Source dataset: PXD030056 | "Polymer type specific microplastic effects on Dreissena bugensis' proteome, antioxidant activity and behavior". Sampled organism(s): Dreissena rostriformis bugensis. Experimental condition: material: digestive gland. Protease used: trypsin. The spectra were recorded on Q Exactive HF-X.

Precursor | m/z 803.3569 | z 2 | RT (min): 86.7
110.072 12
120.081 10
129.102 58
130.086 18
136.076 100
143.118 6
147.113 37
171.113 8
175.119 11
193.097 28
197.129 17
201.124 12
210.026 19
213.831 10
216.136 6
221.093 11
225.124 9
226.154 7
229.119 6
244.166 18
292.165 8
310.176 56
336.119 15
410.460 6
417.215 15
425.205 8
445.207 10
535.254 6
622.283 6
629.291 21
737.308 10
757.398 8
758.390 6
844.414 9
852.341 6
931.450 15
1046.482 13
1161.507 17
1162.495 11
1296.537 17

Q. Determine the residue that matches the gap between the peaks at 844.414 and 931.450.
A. Between the peaks lies a gap of 87.036, matching serine (S), for which the residue mass is 87.032.

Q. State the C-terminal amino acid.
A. Lysine, symbol K.

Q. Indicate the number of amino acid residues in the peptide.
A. Its length is 14 residues.

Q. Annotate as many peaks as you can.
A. y1 +K at 147.11, y2 +Y at 310.18, y3 +D at 425.21, y5 +GF at 629.29, y7 +SK at 844.41, y8 +S at 931.45, y9 +D at 1046.48, y10 +D at 1161.51, b2 +[-17.0265]-QI at 225.12, b4 +GY at 445.21, b12 at 1296.54, y1-H2O at 129.10, y1-NH3 at 130.09, y2-H2O at 292.17, a2 at 197.13, a4 at 417.22, int. IG-CO at 143.12, int. IG at 171.11, int. GY-CO at 193.10, int. SK at 216.14, int. GY at 221.09, int. GYD at 336.12, imm F at 120.08, imm Y at 136.08

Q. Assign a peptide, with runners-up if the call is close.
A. [-17.0265]-QIGYDDSSKGFDYK - near certain

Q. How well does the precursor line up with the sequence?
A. theoretical_mz=803.3570; error=-0.1 ppm.

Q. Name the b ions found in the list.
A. b2, b4 and b12.